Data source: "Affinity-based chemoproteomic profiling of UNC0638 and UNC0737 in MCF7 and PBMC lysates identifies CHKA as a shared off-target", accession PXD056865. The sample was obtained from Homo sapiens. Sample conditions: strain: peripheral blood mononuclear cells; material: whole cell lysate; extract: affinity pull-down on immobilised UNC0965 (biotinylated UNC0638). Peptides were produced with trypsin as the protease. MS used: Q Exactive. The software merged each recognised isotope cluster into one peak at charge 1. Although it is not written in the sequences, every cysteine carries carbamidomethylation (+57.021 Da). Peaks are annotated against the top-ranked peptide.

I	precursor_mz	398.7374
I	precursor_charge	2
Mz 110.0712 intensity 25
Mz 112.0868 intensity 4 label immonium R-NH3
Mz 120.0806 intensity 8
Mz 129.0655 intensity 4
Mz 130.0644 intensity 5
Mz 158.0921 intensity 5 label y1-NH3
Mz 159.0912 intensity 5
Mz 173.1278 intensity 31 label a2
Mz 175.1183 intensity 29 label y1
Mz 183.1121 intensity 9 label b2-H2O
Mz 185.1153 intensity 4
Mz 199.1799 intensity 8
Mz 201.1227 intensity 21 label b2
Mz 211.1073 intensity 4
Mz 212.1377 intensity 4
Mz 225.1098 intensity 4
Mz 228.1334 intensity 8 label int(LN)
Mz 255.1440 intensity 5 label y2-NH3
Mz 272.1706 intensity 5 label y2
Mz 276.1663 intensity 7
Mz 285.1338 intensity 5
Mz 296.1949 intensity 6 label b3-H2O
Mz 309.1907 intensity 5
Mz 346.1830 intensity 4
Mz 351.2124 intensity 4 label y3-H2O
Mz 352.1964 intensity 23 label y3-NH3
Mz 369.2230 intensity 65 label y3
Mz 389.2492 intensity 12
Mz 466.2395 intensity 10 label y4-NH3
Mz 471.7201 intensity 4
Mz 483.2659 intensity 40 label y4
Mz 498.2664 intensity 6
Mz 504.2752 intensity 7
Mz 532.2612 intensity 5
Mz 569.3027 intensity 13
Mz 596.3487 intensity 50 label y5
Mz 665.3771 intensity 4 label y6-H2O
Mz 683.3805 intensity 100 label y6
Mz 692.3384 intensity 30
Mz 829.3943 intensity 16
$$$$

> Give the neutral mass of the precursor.
First m/z − 1.00728, then × 2: 795.460 Da.

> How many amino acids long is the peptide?
Residues: 7.

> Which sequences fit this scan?
1. ISLNPPR	0.99

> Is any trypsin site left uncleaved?
No, none.

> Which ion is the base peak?
It is y6 at m/z 683.3805: the last 6 residues (SLNPPR), charge 1+.

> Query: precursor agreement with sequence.
Taking 398.7374 as the calculated m/z, the error equals -0.1 ppm.

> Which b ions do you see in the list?
b2.